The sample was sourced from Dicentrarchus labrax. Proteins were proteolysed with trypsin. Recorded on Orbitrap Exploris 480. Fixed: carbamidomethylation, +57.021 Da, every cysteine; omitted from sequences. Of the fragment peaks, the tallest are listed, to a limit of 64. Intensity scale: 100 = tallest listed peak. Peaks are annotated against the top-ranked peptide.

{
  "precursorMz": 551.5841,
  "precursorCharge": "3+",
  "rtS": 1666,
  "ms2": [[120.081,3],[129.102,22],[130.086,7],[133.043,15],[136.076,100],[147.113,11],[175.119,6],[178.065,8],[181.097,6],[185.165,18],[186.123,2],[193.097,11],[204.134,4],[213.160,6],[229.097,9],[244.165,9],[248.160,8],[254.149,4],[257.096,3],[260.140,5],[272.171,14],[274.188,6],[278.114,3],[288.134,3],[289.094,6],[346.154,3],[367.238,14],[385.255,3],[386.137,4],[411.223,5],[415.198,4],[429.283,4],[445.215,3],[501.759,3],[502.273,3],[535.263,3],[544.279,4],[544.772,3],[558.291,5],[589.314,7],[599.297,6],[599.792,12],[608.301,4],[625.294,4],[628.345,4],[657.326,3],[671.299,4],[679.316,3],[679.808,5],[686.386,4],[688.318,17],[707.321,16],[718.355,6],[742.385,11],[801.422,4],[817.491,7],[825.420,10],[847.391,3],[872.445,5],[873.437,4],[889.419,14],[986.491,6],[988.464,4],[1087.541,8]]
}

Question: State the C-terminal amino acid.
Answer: Residue: lysine (K).

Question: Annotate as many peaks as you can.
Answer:
* 120.081 = F immonium
* 129.102 = y1-H2O
* 130.086 = y1-NH3
* 133.043 = C(cam) immonium
* 136.076 = Y immonium
* 147.113 = y1
* 248.160 = y2
* 278.114 = b3
* 289.094 = int. CQ
* 411.223 = y3
* 535.263 = y9-H2O++
* 544.279 = y9++
* 558.291 = y4
* 599.297 = y10-H2O++
* 599.792 = y10-NH3++
* 608.301 = y10++
* 679.316 = y11-H2O++
* 679.808 = y11-NH3++
* 686.386 = y5
* 688.318 = y11++
* 872.445 = y7
* 986.491 = y8
* 1087.541 = y9

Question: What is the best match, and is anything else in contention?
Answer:
1) GGYCQTNAN(+0.98)KFYTK | very high

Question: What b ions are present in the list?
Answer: b3.